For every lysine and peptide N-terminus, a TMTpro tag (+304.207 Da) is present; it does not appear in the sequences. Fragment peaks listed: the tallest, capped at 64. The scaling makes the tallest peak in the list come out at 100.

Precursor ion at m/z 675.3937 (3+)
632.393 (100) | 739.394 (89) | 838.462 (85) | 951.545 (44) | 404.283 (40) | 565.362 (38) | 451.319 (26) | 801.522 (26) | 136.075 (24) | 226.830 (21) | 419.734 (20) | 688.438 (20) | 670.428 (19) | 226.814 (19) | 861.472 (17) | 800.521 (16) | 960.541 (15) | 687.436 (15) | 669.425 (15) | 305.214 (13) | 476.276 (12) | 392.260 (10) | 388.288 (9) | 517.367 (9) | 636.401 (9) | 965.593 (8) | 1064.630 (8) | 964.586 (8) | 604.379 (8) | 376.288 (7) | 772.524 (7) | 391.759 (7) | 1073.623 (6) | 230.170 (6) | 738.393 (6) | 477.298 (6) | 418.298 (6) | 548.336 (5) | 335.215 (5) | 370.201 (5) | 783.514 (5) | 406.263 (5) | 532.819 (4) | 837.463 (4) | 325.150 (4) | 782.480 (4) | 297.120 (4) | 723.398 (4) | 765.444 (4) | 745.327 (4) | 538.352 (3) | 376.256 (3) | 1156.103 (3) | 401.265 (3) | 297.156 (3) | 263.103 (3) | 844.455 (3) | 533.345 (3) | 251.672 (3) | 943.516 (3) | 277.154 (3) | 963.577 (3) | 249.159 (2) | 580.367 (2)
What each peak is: y1 +K (451.319), y2 +N (565.362), y3 +A (636.401), y6 +D(-18.01)AG (861.472), y7 +V (960.541), y8 +L (1073.623), b1 +T (406.263), b2 +A (477.298), b4 +FD (739.394), b5 +V (838.462), b6 +I (951.545), b7 +L (1064.630), y2-NH3 (548.336), y6-NH3 (844.455), y7-NH3 (943.516), internal FD (263.103), internal D(-18.01)AGA (297.120), internal VD(-18.01)AG (325.150), intact tag (305.214)
Plausible peptides: {"TAFDVILVD(-18.01)AGANK": "85%", "anything else": "15%"}
Mods: dehydration on D9
Calculated mass: 2023.1599 Da
Error: -0.3 ppm
Intensity explained: 43%
Cleavages seen: 10 of 13
Protein: Large ribosomal subunit protein bL12 (rplL, Q6MJ06)
Position in protein: 54-67
Taxon: Bdellovibrio bacteriovorus
Observed mass: 2023.159 Da
Stretches of unproven order: F3-D4, D9-G11

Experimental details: The digestion used trypsin. The instrument was Orbitrap Fusion Lumos.